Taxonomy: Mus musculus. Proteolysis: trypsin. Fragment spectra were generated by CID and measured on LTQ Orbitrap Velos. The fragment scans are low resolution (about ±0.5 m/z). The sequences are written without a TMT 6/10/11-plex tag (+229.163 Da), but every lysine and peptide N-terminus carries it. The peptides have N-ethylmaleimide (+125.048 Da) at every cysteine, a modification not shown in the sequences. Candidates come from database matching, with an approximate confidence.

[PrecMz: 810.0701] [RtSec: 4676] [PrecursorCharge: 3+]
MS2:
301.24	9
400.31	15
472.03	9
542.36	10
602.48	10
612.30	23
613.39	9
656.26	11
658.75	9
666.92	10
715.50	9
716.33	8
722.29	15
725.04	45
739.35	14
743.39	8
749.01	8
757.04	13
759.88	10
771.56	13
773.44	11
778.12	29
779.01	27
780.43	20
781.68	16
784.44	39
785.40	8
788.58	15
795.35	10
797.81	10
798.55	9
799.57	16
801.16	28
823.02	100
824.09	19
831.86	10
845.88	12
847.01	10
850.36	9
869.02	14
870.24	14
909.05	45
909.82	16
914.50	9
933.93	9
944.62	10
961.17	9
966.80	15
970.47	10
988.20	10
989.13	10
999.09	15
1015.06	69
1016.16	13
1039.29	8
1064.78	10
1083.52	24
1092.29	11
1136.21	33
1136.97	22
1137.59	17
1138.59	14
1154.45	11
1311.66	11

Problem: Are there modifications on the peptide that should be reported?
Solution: No, none.

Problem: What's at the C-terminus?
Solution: Lysine, i.e. K.

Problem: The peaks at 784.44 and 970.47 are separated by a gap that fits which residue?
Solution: Gap 186.03: tryptophan (W), residue mass 186.08.

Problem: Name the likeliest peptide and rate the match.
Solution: AVPDGDWFCPECRPK
Conf.: 0.99

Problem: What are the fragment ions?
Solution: 301.24 b1, 400.31 b2, 542.36 y6^2, 612.30 b4, 613.39 b4 isotope, 656.26 y7^2, 784.44 b6, 785.40 b6 isotope, 823.02 y9^2, 909.05 y11^2, 966.80 y12^2, 970.47 b7, 1015.06 y13^2, 1064.78 y14^2, 1083.52 y6, 1311.66 y7

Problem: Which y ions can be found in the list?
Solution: y6, y7, y9, y11, y12, y13 and y14.

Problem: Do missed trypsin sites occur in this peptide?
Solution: None were missed.

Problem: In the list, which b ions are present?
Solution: b1, b2, b4, b6 and b7.

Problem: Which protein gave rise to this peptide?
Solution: Bromodomain adjacent to zinc finger domain protein 1A (Baz1a, O88379), residues 1185 to 1199.